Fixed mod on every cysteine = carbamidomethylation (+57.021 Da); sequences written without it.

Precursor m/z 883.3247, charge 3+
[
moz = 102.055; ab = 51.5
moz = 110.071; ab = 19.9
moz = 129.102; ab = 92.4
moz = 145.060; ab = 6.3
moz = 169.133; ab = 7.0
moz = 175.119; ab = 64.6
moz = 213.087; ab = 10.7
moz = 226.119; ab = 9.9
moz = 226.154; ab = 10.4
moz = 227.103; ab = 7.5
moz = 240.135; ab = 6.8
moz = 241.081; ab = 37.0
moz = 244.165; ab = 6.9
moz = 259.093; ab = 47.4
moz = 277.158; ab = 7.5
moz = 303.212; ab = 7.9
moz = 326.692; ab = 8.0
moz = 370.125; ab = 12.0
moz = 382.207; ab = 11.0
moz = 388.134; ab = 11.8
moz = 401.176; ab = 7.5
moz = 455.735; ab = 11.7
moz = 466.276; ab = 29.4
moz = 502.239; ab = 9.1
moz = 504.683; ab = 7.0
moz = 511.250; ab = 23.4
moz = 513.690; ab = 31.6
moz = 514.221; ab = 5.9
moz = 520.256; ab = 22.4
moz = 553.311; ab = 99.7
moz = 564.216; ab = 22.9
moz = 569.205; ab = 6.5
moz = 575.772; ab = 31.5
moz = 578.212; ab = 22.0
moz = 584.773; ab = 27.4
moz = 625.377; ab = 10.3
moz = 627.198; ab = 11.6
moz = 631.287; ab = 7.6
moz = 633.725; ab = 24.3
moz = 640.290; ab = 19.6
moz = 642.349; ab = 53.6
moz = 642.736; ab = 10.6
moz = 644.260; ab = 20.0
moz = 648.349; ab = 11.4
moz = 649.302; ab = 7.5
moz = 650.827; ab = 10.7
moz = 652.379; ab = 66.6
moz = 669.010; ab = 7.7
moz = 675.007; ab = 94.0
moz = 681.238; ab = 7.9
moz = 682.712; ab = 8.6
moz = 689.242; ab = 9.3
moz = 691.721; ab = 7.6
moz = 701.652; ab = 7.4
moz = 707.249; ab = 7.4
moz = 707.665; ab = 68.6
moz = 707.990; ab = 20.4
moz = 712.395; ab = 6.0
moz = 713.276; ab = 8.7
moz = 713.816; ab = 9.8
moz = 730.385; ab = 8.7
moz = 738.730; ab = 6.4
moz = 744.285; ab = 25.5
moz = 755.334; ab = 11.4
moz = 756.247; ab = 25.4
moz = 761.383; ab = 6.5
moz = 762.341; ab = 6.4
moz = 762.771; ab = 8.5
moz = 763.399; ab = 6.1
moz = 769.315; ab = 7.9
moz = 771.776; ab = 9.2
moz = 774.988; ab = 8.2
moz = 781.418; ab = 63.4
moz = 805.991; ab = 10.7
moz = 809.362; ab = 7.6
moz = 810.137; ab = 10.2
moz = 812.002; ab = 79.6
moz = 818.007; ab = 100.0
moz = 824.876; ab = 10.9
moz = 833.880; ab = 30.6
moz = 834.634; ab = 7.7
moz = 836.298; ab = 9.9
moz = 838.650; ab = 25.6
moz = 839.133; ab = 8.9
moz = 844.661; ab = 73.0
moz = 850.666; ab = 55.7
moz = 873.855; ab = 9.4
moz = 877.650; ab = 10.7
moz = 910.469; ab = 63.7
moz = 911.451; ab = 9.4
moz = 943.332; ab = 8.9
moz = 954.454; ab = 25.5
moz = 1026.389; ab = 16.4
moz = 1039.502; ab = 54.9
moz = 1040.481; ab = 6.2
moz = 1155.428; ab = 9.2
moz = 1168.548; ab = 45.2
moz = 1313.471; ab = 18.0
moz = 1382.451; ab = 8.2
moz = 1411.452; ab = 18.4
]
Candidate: EDRENS[+79.9663]DDT[+79.9663]EEEEEEVSYKR 99%
PTMs: phosphorylation on S6 and phosphorylation on T9
Chemical formula: C98H152N28O54P2
Calculated monoisotopic mass: 2646.9484 Da
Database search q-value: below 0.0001
Source protein: Zinc finger protein 652 (ZNF652, Q9Y2D9)
Protein positions: 95-114
Protein's organism: Homo sapiens
Observed mass: 2646.952 Da
Fragment assignments: y4 = 553.311 | y5 = 652.379 | y1 = 175.119 | y7 = 910.469 | y6 = 781.418 | precursor-H3PO4^3 = 850.666 | y8 = 1039.502 | a1 = 102.055 | internal-EE = 259.093 | y9 = 1168.548 | internal-EE-H2O = 241.081 | y9-H2O^2 = 575.772 | y3 = 466.276 | y9^2 = 584.773 | b12-H3PO4^2 = 756.247 | y8-H2O^2 = 511.250 | y8^2 = 520.256 | b5 = 644.260 | y10-H2O^2 = 640.290 | internal-EEE-H2O = 370.125 | internal-EEE = 388.134 | y7^2 = 455.735 | b10-H3PO4^2 = 627.198 | y12-H3PO4^2 = 755.334 | y6-H2O^2 = 382.207 | precursor-NH3^3 = 877.650 | y11^2 = 713.816 | b8-H3PO4 = 943.332 | b6-H3PO4 = 713.276 | b11-H3PO4 = 1382.451 | y5^2 = 326.692 | y2 = 303.212 | b11-H3PO4^2 = 691.721 | y4^2 = 277.158 | y10^2 = 649.302 | b3 = 401.176 | y6-H2O = 763.399

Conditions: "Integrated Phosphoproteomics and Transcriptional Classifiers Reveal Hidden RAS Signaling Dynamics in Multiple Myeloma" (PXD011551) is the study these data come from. Organism(s): Homo sapiens. Sample conditions: health: multiple myeloma; strain: MM.1S; extract: phosphopeptide enrichment (Fe3+-IMAC). Cleaved with trypsin. Fragmentation was carried out by HCD, with Q Exactive Plus as the instrument.